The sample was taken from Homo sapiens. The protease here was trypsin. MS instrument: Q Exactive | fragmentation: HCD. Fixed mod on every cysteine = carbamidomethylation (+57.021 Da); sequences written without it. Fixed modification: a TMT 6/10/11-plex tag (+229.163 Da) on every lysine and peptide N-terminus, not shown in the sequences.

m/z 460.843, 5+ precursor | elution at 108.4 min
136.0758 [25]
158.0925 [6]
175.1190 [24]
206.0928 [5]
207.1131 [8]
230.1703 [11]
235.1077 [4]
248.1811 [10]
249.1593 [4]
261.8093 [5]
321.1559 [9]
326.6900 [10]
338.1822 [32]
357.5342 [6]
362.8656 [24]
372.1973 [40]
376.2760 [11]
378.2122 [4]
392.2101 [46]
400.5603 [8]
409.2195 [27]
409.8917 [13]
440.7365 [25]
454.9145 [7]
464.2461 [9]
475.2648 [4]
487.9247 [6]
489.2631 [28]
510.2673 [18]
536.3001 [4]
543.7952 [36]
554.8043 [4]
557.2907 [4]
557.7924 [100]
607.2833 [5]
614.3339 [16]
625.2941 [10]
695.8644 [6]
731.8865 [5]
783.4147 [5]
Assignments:
- 175.1190: y1 +R
- 338.1822: y2 +Y
- 409.2195: y3 +A
- 510.2673: y4 +T
- 625.2941: y5 +D
- 326.6900: b3²⁺ +RHE
- 783.4147: b4 +M
- 392.2101: b4²⁺
- 261.8093: b4³⁺
- 440.7365: b5²⁺ +P
- 489.2631: b6²⁺ +P
- 557.7924: b7²⁺ +H
- 372.1973: b7³⁺
- 614.3339: b8²⁺ +I
- 409.8917: b8³⁺
- 695.8644: b9²⁺ +Y
- 464.2461: b9³⁺
- 487.9247: b10³⁺ +A
- 158.0925: y1-NH3
- 321.1559: y2-NH3
- 607.2833: y5-H2O
- 207.1131: YA-CO internal
- 235.1077: YA internal
- 136.0758: imm Y
- 230.1703: intact tag
Possible identities:
1. RHEMPPHIYAITDTAYR	near certain, 99%
Mods: only the fixed ones | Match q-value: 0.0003 | Source protein: Myosin-9 (MYH9, P35579) | Species: Homo sapiens | Order taken from the database: R1-E3, I11-T12